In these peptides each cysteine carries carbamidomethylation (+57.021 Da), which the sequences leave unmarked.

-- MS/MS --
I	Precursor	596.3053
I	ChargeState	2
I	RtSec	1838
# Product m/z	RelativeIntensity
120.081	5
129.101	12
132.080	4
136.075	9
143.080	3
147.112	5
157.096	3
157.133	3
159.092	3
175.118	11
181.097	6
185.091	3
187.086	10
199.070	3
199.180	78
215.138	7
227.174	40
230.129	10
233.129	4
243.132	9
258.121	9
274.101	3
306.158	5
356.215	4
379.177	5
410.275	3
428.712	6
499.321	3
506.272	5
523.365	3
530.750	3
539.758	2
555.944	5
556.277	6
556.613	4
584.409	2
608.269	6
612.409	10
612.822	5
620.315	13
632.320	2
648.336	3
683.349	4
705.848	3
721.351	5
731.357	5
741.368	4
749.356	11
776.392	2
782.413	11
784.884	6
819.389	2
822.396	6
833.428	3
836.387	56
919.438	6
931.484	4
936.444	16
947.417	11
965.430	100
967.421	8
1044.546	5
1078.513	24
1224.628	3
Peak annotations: 175.118 [y1], 306.158 [y2], 506.272 [y4], 620.315 [y5], 749.356 [y6], 836.387 [y7], 965.430 [y8], 1078.513 [y9], 539.758 [y9(2+)], 227.174 [b2], 356.215 [b3], 947.417 [y8-H2O], 530.750 [y9-H2O(2+)], 199.180 [a2], 215.138 [internal-LE-CO], 243.132 [internal-LE]
Peptide call: ILESENSLMR
Match confidence: firm, 99%
Chemical formula: C49H86N14O18S; Calculated monoisotopic mass: 1190.5965 Da; Precursor mass error: -0.4 ppm; Cleavages seen: 8 of 9; Protein match: Translation initiation factor eIF2B subunit epsilon (eif-2bepsilon, Q18994); Species: Caenorhabditis elegans

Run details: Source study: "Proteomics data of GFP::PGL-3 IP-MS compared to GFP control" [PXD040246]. Derived from Caenorhabditis elegans. Conditions of this sample: material: embryos; treatment: heat stress (26 °C); extract: GFP-Trap immunoprecipitation. Proteolysis: trypsin. Fragmentation was carried out by HCD, with Orbitrap Exploris 480 as the instrument.